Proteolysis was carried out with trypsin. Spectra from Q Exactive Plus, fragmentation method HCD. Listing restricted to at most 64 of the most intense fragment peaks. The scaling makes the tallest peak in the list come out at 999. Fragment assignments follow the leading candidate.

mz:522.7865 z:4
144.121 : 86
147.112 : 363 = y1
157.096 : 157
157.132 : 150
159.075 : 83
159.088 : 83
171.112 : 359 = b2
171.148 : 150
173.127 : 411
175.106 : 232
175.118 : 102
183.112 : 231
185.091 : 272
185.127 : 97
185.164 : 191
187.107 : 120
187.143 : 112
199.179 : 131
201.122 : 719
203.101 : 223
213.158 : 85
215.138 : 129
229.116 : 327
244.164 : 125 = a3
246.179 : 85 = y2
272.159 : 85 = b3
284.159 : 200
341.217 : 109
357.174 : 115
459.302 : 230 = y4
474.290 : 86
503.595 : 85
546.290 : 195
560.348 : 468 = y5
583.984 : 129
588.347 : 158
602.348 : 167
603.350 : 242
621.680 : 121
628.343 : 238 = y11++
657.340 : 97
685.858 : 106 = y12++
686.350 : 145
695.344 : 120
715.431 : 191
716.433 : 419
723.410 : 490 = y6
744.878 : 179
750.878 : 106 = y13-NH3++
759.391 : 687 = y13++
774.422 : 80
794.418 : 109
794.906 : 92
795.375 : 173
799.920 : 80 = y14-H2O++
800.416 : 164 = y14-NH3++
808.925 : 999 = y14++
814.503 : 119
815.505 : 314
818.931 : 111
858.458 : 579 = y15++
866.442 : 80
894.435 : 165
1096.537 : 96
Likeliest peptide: GITTVVFDRGGYVYTGRVK (secure)
PTMs: none
Monoisotopic mass: 2087.1164 Da
Error: +0.2 ppm
Share of listed intensity explained: 39%
Bond coverage: 12 of 18
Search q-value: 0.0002
Order not shown by the fragments: G1-I2, R9-V13, G16-R17